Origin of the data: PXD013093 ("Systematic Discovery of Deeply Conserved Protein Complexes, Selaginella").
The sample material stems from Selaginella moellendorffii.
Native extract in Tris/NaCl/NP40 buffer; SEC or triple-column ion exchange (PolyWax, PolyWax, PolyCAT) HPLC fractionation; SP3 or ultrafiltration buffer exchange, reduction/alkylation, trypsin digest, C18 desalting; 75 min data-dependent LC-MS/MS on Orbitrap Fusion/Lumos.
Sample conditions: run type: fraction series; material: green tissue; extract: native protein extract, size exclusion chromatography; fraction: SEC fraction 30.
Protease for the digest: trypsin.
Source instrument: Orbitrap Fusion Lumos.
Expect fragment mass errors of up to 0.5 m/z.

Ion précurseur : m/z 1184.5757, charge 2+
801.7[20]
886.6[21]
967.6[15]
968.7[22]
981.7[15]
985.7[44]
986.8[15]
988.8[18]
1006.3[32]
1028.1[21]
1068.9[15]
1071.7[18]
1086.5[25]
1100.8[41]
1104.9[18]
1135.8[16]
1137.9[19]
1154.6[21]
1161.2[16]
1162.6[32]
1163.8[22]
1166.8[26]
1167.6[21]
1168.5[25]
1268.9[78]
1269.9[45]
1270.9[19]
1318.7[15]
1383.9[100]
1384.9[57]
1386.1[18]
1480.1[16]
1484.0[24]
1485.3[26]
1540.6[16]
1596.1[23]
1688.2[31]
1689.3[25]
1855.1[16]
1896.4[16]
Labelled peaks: 801.7 is y7, 1268.9 is y11, 1383.9 is y12 +D, 1596.1 is y14 +LV, 886.6 is b9, 1100.8 is b11 +VD, 967.6 is b10-H2O, 1480.1 is b14-NH3, 968.7 is b10-NH3 or y9-NH3, 985.7 is y9 or b10, 1269.9 is y11 M+1, 1384.9 is y12 M+1
Sequence: TQATAGNELVDPWLATYADFGK [probable, 90%]
Elemental formula: C107H158N26O35
Calculated monoisotopic mass: 2367.1383 Da
Precursor error: -0.6 ppm
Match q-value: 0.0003
Protein match: Alpha/beta hydrolase fold-3 domain-containing protein (SELMODRAFT_126328, D8SVY3)
Residues: 116-137
Residues whose order the peaks leave open: T1-E8, P12-A15, T16-K22